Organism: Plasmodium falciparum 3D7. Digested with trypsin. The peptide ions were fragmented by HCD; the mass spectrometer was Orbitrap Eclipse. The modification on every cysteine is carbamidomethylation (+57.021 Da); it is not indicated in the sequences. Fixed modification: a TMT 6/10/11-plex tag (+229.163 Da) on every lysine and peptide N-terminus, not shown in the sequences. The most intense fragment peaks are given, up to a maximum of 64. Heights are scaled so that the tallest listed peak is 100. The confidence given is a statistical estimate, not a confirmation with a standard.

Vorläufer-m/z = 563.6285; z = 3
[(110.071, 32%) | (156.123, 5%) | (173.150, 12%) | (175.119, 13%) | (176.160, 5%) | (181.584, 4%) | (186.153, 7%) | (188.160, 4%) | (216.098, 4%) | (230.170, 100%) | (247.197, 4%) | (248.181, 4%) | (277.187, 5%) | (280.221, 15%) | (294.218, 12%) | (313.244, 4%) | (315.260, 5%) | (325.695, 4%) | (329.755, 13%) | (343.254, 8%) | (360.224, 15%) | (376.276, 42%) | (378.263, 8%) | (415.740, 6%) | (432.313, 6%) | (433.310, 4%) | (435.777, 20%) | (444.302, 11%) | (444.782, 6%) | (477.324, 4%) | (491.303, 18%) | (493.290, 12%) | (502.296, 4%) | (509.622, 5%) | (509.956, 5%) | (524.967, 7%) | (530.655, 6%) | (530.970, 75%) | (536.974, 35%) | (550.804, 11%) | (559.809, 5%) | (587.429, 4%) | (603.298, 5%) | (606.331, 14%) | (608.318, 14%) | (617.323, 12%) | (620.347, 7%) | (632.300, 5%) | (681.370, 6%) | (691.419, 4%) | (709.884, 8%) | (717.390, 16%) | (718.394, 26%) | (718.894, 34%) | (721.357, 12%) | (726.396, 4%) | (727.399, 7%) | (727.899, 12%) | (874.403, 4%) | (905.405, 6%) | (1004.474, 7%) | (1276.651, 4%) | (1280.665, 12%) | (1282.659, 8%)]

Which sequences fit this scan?
KVS[Phospho]DDDDK
ID confidence: high, 99%
Not ruled out: none

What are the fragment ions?
230.17 -> tag ion, 294.22 -> b(1) 2+, 376.28 -> y(1), 378.26 -> b(3)-H3PO4 2+, 435.78 -> b(4)-H3PO4 2+, 491.30 -> y(2), 493.29 -> b(5)-H3PO4 2+, 530.97 -> prec-H3PO4 3+, 550.80 -> b(6)-H3PO4 2+, 587.43 -> b(1), 606.33 -> y(3), 608.32 -> b(7)-H3PO4 2+, 721.36 -> y(4), 905.41 -> y(6)-H3PO4, 1004.47 -> y(7)-H3PO4